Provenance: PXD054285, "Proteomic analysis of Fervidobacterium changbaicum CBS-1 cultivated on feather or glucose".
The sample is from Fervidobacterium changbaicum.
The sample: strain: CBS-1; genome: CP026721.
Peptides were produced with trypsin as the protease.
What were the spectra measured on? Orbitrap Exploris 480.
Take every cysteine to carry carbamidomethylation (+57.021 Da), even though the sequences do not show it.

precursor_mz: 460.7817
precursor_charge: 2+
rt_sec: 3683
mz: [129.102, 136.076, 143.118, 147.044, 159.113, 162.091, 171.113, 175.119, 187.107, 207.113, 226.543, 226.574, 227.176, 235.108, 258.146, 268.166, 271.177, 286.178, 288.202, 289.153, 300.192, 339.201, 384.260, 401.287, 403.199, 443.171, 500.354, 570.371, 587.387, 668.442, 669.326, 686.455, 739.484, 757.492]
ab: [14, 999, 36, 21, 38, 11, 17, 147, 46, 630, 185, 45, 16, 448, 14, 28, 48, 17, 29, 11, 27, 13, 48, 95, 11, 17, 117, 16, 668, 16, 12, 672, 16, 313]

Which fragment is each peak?
175.12 y1, 288.20 y2, 401.29 y3, 500.35 y4, 587.39 y5, 686.46 y6, 757.49 y7, 235.11 b2, 271.18 y2-NH3, 384.26 y3-NH3, 668.44 y6-H2O, 739.48 y7-H2O, 403.20 b4-H2O, 207.11 a2, 143.12 int AV-CO, 159.11 int VS-CO, 171.11 int AV, 187.11 int VS, 227.18 int LL, 258.15 int AVS, 268.17 int VSV-H2O, 286.18 int VSV, 300.19 int SVL, 136.08 imm(Y)

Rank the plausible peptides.
YAVSVLLR
Conf.: 99%